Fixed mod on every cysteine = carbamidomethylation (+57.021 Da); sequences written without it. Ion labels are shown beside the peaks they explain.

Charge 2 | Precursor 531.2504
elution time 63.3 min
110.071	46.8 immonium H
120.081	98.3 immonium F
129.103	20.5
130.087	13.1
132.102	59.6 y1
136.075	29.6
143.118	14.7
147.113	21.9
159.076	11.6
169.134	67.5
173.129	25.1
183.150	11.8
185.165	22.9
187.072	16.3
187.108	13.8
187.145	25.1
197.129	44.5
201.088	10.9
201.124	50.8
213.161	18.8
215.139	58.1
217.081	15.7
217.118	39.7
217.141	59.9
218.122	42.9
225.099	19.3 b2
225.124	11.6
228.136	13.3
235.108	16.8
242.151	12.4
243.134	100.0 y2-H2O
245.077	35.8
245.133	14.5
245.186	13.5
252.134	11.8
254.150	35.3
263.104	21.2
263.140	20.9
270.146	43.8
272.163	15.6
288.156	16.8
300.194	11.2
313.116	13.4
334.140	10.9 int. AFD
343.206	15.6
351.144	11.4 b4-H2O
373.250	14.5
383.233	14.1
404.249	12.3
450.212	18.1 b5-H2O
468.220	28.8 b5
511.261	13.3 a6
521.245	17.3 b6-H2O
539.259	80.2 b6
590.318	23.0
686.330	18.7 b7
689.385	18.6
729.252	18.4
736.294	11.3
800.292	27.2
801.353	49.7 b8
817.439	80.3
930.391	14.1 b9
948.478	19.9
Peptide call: HSGSVAFDEI, 0.99
Theoretical neutral mass: 1060.4825 Da; Mass error: +3.5 ppm; Matched intensity: 33%; Backbone bonds with an ion: 6 of 9; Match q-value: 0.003; Protein: Large ribosomal subunit protein uL11 (rpl12, Q7ZUG1); Neutral mass: 1060.486 Da

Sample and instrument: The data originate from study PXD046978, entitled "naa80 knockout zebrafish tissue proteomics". Source species: Danio rerio. Experimental condition: material: gut; genotype: wild type. Proteins were digested with trypsin. MS2 spectra: HCD, acquired on Orbitrap Exploris 480.